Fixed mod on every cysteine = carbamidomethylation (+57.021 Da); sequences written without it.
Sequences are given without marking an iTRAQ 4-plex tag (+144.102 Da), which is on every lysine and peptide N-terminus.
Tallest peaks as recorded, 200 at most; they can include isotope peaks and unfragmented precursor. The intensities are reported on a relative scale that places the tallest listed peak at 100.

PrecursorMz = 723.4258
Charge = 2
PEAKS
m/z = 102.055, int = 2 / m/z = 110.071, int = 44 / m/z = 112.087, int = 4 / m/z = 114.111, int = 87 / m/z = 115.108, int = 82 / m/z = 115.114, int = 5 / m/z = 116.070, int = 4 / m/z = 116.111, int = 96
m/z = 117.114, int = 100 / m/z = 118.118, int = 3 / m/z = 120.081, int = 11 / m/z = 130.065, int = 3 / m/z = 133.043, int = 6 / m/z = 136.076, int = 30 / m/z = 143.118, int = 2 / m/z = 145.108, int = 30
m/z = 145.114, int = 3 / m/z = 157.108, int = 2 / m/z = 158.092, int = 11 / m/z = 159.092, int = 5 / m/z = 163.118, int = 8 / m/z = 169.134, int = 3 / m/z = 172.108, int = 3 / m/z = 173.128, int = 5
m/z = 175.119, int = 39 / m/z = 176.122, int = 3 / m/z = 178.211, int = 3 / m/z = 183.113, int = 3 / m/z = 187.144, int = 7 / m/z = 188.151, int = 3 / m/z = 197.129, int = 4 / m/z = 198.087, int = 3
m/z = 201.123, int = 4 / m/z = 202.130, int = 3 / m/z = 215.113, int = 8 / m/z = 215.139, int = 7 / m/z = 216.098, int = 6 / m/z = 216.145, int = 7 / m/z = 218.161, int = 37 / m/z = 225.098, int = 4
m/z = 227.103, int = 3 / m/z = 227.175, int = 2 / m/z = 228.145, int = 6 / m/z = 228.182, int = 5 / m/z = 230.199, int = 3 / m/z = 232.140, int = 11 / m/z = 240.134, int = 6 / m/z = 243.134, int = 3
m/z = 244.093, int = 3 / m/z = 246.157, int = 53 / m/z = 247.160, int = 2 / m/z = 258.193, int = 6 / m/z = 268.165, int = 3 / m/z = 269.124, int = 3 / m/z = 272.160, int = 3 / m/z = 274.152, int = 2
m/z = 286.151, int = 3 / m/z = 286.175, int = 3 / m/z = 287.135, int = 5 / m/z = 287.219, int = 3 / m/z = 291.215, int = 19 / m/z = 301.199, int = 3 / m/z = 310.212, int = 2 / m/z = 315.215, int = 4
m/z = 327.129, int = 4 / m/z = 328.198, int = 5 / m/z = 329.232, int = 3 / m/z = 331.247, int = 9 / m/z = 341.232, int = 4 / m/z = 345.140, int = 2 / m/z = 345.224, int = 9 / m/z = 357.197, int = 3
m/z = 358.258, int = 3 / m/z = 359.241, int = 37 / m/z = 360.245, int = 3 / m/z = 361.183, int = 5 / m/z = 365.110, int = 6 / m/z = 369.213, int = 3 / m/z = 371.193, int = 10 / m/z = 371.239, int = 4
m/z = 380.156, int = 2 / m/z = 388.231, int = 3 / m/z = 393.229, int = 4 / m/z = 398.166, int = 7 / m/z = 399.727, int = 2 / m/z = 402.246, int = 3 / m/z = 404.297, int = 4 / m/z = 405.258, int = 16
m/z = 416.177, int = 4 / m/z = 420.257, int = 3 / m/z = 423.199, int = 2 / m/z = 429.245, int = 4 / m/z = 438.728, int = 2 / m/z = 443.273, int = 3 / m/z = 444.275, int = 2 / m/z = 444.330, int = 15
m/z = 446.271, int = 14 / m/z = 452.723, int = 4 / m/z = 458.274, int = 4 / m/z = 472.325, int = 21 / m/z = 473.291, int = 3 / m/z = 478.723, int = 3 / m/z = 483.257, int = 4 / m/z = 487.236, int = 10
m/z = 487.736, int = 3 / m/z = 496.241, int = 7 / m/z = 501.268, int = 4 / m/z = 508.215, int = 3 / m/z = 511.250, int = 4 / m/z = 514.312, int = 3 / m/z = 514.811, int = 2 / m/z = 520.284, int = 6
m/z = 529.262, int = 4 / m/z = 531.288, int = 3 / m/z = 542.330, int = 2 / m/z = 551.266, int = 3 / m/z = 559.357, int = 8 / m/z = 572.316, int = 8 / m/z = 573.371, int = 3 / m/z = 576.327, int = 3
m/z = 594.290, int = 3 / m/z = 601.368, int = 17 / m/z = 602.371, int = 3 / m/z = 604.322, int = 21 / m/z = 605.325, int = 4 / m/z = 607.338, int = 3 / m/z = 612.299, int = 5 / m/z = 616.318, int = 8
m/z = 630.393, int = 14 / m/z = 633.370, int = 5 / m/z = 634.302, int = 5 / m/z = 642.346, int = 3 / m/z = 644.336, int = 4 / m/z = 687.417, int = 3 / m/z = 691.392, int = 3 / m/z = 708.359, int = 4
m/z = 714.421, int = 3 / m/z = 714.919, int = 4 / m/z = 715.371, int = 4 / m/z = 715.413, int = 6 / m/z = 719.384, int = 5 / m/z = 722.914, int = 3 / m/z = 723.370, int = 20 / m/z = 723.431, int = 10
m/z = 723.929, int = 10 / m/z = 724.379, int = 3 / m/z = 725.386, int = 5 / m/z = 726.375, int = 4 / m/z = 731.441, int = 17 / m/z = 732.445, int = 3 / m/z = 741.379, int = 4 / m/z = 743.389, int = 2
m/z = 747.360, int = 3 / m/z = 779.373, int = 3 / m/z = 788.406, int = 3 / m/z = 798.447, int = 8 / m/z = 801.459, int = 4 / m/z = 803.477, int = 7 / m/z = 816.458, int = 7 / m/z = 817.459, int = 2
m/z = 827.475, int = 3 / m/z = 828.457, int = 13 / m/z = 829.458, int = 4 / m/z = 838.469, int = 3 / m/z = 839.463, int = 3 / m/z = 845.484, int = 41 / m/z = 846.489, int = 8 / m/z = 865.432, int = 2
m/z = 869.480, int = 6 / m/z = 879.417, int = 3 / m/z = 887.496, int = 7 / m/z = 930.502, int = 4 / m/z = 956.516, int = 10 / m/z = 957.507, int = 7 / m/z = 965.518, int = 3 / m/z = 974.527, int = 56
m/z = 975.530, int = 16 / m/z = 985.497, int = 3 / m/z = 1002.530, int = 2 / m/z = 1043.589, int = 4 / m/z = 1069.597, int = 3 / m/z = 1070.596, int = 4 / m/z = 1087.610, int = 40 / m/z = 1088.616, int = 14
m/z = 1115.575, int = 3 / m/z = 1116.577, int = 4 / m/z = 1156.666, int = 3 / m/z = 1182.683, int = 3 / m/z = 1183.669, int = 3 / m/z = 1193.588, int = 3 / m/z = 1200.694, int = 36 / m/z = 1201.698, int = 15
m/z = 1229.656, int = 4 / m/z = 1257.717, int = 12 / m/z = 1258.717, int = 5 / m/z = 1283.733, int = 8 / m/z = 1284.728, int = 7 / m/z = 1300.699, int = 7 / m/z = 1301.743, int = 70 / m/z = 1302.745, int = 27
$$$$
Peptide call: TLLENTAITIGR, confident
Mods: only the fixed ones | Chemical formula: C60[13C]3H112N17[15N]O20 | Calculated mass: 1444.8371 Da | Explained intensity: 62% | Order not shown by the fragments: none
Ion assignments: 117.114 = reporter | 116.111 = reporter | 114.111 = reporter | 115.108 = reporter | 974.527 = y9 | 246.157 = b1 | 845.484 = y8 | 1087.610 = y10 | 175.119 = y1 | 359.241 = b2 | 218.161 = a1 | 1200.694 = y11 | 145.108 = tag ion | 472.325 = b3 | 731.441 = y7 | 601.368 = b4 | 975.530 = y9 13C | 1201.698 = y11 13C | 444.330 = a3 | 630.393 = y6 | 446.271 = y4 | 1088.616 = y10 13C | 828.457 = y8-NH3 | 232.140 = y2 | 158.092 = y1-NH3 | 723.431 = prec++ | 956.516 = y9-H2O | 723.929 = prec++ 13C | 345.224 = y3 | 331.247 = a2 | 846.489 = y8 13C | 798.447 = b6-H2O | 559.357 = y5 | 215.113 = y2-NH3 | 887.496 = b7 | 816.458 = b6 | 957.507 = y9-NH3 | 187.144 = int IT-CO | 215.139 = int IT | 216.098 = int NT | 869.480 = b7-H2O | 715.413 = b5 | 115.114 = reporter | 328.198 = y3-NH3 | 287.135 = int NTA | 341.232 = b2-H2O | 327.129 = int ENT-H2O | 197.129 = int IT-H2O | 714.919 = prec-NH3++ | 829.458 = y8-NH3 13C | 112.087 = imm(R-NH3) | 416.177 = int ENTA | 429.245 = y4-NH3 | 286.175 = int TAI | 244.093 = int EN | 243.134 = int LE | 1182.683 = y11-H2O | 360.245 = b2 13C | 602.371 = b4 13C | 1183.669 = y11-NH3 | 272.160 = int TIG | 714.421 = prec-H2O++ | 732.445 = y7 13C | 198.087 = int NT-H2O | 176.122 = y1 13C | 118.118 = reporter 13C | 827.475 = y8-H2O | 268.165 = int TAI-H2O | 269.124 = int NTA-H2O | 573.371 = a4 | 1069.597 = y10-H2O | 687.417 = a5 | 817.459 = b6 13C | 157.108 = y1-H2O | 247.160 = b1 13C | 542.330 = y5-NH3 | 102.055 = imm(E) | 227.175 = int LL | 345.140 = int ENT

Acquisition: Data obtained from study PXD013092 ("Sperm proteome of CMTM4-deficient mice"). Source species: Mus musculus. Recorded for this sample: material: sperm; itraq mix: Cmtm4 knockout and wild type. Digested with trypsin. The data come from Q Exactive.